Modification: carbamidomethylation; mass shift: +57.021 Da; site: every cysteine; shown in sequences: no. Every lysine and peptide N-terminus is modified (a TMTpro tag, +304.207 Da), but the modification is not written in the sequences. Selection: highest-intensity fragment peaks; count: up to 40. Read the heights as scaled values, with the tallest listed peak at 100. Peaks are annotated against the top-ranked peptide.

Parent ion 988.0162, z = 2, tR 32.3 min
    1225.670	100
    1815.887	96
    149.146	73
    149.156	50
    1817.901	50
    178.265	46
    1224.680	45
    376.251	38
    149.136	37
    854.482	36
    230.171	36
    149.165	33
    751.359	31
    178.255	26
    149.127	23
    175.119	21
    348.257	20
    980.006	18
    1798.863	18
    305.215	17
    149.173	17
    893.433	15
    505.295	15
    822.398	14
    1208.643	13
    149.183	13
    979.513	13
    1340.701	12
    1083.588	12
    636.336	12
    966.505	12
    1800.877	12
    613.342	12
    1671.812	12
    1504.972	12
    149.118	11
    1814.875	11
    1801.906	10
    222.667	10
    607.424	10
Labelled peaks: 175.119 is y1+ +R, 607.424 is y2+ +K, 854.482 is y4+ +SC, 376.251 is b1+ +A, 505.295 is b2+ +E, 636.336 is b3+ +M, 751.359 is b4+ +D, 822.398 is b5+ +A, 893.433 is b6+ +A, 966.505 is y5-NH3+, 348.257 is a1+, 305.215 is intact tag
Suggested sequence: AEMDAAVESCKR [near certain]
Mods: only the fixed ones | Theoretical neutral mass: 1974.0160 Da | Error: +0.9 ppm | Measured neutral mass: 1974.018 Da

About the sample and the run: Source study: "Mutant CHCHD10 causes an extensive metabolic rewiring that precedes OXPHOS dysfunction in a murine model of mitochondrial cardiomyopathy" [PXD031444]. The biological source of the sample is Mus musculus. Sample details: material: heart. Enzymatic digestion was performed using trypsin. Mass spectrometer: Orbitrap Fusion Lumos. Fragmentation method: HCD.